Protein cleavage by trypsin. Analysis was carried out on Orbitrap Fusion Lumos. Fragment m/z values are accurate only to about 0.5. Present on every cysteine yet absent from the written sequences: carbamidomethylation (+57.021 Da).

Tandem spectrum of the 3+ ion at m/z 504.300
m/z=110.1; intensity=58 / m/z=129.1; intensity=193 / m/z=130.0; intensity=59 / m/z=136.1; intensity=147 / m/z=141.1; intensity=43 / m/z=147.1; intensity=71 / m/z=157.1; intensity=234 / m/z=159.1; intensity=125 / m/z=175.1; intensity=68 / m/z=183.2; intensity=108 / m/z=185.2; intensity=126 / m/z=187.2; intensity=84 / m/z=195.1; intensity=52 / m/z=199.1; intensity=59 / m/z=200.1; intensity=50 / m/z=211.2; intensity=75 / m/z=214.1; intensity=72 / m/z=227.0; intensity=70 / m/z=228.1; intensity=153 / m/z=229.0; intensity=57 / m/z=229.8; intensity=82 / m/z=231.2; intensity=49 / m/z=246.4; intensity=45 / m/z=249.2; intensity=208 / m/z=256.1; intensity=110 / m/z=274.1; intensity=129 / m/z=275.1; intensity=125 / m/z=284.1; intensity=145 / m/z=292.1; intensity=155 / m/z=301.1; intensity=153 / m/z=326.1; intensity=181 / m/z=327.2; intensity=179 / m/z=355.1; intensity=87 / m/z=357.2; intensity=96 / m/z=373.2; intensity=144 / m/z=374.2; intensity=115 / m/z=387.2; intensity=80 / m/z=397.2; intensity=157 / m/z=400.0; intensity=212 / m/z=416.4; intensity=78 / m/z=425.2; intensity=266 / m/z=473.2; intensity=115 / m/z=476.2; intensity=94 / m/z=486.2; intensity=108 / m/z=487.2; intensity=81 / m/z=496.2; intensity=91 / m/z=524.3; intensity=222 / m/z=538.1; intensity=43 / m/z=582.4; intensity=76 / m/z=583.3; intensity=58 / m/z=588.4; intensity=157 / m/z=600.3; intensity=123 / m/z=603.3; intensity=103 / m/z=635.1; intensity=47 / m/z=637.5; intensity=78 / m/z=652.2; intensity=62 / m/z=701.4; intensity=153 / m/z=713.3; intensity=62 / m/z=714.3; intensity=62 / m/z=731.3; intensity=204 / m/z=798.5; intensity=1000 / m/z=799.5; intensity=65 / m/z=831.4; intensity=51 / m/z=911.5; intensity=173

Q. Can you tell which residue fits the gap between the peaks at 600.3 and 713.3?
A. The match is leucine or isoleucine (L/I): gap 113.0, residue mass 113.1.

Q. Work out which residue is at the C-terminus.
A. That is lysine (K).

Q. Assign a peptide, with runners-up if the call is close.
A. IADSVNLPLDVVKK
How sure: almost certain, 99%
Alternative assignments: -

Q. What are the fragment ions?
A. 147.1 (y1), 275.1 (y2), 374.2 (y3), 473.2 (y4), 588.4 (y5), 701.4 (y6), 798.5 (y7), 400.0 (y7++), 911.5 (y8), 185.2 (b2), 387.2 (b4), 486.2 (b5), 600.3 (b6), 713.3 (b7), 129.1 (y1-H2O), 157.1 (a2), 357.2 (b7++ or y3-NH3), 799.5 (y7 M+1)

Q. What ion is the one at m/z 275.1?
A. Assignment for m/z 275.1: y2, i.e. the last 2 residues (KK), charge 1+.

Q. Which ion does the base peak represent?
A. The peak at m/z 798.5 comes from y7, that is, the last 7 residues (PLDVVKK), charge 1+.